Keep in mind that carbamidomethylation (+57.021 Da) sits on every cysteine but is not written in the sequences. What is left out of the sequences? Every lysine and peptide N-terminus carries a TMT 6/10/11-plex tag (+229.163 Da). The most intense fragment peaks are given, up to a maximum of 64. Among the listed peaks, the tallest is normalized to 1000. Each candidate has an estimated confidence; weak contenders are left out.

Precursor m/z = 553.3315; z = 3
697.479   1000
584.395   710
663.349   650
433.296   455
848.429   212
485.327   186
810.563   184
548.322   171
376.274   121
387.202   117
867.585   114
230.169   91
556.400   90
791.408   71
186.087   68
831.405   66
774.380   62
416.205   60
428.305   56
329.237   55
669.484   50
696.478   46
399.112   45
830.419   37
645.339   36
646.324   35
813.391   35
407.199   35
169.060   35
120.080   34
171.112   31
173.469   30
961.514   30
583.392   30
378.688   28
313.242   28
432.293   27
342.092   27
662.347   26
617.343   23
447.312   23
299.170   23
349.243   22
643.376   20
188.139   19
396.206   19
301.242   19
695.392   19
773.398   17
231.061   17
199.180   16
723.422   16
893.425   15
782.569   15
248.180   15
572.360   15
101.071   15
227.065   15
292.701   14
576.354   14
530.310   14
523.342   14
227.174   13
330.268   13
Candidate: VVGVLLGQN[+0.9840]DGK [very high, 99%]
PTMs: deamidation on N9
Elemental formula: C68[13C]8H130N16[15N]2O22
Precursor error: -5.4 ppm
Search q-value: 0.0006
Organism: Chaetomium thermophilum
Neutral mass: 1656.973 Da
Order not fixed by the main ion series: none
What each peak is:
697.479   1000 [b5]
584.395   710 [b4]
663.349   650 [y4]
433.296   455 [y2]
848.429   212 [y6]
485.327   186 [b3]
810.563   184 [b6]
548.322   171 [y3]
376.274   121 [y1]
387.202   117 [y5-H2O^2]
867.585   114 [b7]
230.169   91 [cleaved tag]
556.400   90 [a4]
791.408   71 [y5]
186.087   68 [GQ internal]
831.405   66 [y6-NH3]
774.380   62 [y5-NH3]
416.205   60 [y6-NH3^2]
428.305   56 [b2]
329.237   55 [b1]
669.484   50 [a5]
696.478   46 [unassigned]
399.112   45 [unassigned]
830.419   37 [y6-H2O]
645.339   36 [y4-H2O]
646.324   35 [y4-NH3]
813.391   35 [unassigned]
407.199   35 [unassigned]
169.060   35 [unassigned]
120.080   34 [unassigned]
171.112   31 [LG internal]
173.469   30 [unassigned]
961.514   30 [y7]
583.392   30 [unassigned]
378.688   28 [unassigned]
313.242   28 [unassigned]
432.293   27 [unassigned]
342.092   27 [unassigned]
662.347   26 [unassigned]
617.343   23 [unassigned]
447.312   23 [unassigned]
299.170   23 [LGQ internal]
349.243   22 [unassigned]
643.376   20 [unassigned]
188.139   19 [unassigned]
396.206   19 [y5^2]
301.242   19 [a1]
695.392   19 [unassigned]
773.398   17 [y5-H2O]
231.061   17 [N[+0.9840]D internal]
199.180   16 [LL-CO internal]
723.422   16 [unassigned]
893.425   15 [unassigned]
782.569   15 [a6]
248.180   15 [unassigned]
572.360   15 [unassigned]
101.071   15 [Q immonium]
227.065   15 [unassigned]
292.701   14 [unassigned]
576.354   14 [unassigned]
530.310   14 [y3-H2O]
523.342   14 [unassigned]
227.174   13 [LL internal]
330.268   13 [unassigned]

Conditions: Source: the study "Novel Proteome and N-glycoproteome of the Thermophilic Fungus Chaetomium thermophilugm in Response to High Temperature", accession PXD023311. The sample originates from Thermochaetoides thermophila. Recorded for this sample: strain: CGMCC 3.17990; material: mycelium; medium: CCM medium; time: 3 days growth; temperature: 30, 50 and 55 °C mixed in one TMT set; fraction: 7. The digesting enzyme was trypsin. MS instrument: Q Exactive Plus | fragmentation: HCD.